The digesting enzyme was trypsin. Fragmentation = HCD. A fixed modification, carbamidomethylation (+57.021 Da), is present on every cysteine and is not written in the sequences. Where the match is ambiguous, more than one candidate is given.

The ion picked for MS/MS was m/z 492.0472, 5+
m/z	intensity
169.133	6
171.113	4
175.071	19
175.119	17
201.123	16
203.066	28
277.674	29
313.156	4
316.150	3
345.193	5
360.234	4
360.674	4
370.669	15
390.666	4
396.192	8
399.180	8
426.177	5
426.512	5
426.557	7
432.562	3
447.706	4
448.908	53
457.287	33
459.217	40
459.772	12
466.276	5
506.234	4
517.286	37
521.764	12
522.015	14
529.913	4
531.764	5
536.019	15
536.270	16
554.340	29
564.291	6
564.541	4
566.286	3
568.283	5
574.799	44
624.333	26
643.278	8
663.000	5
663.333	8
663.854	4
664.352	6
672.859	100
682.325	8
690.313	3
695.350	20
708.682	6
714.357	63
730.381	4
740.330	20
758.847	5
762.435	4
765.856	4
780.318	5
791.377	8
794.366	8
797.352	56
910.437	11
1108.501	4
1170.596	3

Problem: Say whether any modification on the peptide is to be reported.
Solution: No modification to report.

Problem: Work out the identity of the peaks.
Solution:
175.119	y1
360.234	y3
457.287	y4
554.340	y5
277.674	y5++
762.435	y7
459.772	y8++
517.286	y9++
345.193	y9+++
574.799	y10++
624.333	y11++
672.859	y12++
448.908	y12+++
663.000	y18+++
695.350	y19+++
714.357	y20+++
203.066	b2
316.150	b3
566.286	y10-NH3++
663.854	y12-H2O++
664.352	y12-NH3++
175.071	a2
171.113	internal-IG
663.333	y18+++ isotope

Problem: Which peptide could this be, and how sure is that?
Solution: SDIGPARDANDPVDDRHAPPGKR
Estimated confidence: 0.99
Could also be: -